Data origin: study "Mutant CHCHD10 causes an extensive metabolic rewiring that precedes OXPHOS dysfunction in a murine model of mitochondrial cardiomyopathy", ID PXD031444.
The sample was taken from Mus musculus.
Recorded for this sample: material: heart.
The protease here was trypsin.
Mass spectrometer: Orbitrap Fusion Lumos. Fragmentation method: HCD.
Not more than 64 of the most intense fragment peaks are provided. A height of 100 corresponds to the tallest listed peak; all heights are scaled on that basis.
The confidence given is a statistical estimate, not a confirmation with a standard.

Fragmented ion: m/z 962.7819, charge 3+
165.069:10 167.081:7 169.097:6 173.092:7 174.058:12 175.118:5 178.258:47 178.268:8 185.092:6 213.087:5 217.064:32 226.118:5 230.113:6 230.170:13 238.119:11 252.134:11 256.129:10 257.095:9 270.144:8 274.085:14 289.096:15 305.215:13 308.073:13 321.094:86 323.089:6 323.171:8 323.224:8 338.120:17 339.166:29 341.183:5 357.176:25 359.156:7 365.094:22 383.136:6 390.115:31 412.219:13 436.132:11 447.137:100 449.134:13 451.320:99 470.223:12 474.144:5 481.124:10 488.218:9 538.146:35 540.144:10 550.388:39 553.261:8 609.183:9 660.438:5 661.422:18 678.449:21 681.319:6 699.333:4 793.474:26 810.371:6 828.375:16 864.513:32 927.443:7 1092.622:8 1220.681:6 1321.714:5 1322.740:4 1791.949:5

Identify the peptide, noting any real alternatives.
[Acetyl]-MM[Oxidation]C[Carbamidomethyl]GAPSATMPATAETQEVADQVK[TMTpro], 85%; else [Acetyl]-M[Oxidation]MC[Carbamidomethyl]GAPSATMPATAETQEVADQVK[TMTpro], 15%
These differ only in where the modification sits.

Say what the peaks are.
451.320 is y(1)+; 321.094 is b(2)+; 550.388 is y(2)+; 538.146 is b(4)+; 864.513 is y(5)+; 339.166 is internal QEV-H2O; 793.474 is y(4)+; 357.176 is internal QEV; 365.094 is internal M[Oxidation]C[Carbamidomethyl]G; 678.449 is y(3)+; 661.422 is y(3)-NH3+; 289.096 is internal C[Carbamidomethyl]GA; 305.215 is tag ion; 470.223 is internal PATAE; 174.058 is b(1)+; 252.134 is internal PAT-H2O; 238.119 is internal APS-H2O; 436.132 is internal M[Oxidation]C[Carbamidomethyl]GA; 481.124 is b(3)+; 256.129 is internal APS; 609.183 is b(5)+; 488.218 is internal PSATM; 257.095 is b(2)-CH4SO+; 270.144 is internal PAT; 1092.622 is y(7)+; 359.156 is internal ETQ; 1220.681 is y(8)+; 226.118 is internal GAP; 474.144 is b(4)-CH4SO+; 341.183 is internal PATA; 660.438 is y(3)-H2O+

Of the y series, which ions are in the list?
y1, y2, y3, y4, y5, y7 and y8.

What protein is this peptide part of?
Cystatin-B (Cstb, Q62426), residues 1 to 24.

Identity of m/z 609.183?
At m/z 609.183 the ion is b(5)+, which denotes the first 5 residues (MMCGA), charge 1+.